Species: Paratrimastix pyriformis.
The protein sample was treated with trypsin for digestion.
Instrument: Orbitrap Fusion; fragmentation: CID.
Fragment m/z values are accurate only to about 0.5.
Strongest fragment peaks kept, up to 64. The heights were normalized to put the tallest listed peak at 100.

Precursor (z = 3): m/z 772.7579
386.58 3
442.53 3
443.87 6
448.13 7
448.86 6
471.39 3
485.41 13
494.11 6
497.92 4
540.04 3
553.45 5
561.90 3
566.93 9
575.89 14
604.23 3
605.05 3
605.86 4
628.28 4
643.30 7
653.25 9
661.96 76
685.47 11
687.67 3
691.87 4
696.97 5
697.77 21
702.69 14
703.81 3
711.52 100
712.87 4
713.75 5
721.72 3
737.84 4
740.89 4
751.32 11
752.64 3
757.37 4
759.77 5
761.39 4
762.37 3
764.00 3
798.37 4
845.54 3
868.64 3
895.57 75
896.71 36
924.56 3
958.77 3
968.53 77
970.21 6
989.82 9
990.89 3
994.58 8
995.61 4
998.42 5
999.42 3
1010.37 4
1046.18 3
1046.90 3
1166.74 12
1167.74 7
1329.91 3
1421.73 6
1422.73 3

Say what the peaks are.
[(485.41, "b6-18^2"), (497.92, "y9^2"), (566.93, "b7-18^2"), (575.89, "b7^2"), (643.30, "b3"), (661.96, "b9^2"), (685.47, "y6"), (702.69, "b10-18^2 or b10-17^2"), (711.52, "b10^2"), (751.32, "b11-18^2 or b11-17^2"), (895.57, "y8"), (896.71, "y8 iso1"), (994.58, "y9"), (995.61, "y9 iso1"), (1166.74, "y11"), (1167.74, "y11 iso1"), (1329.91, "y12"), (1421.73, "b10"), (1422.73, "b10 iso1")]

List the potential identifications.
[TMT6plex]-LYHENTYGDVPLGLQIVR
Confidence: 99%
Other possibilities: none in contention

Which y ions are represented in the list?
y6, y8, y9, y11 and y12.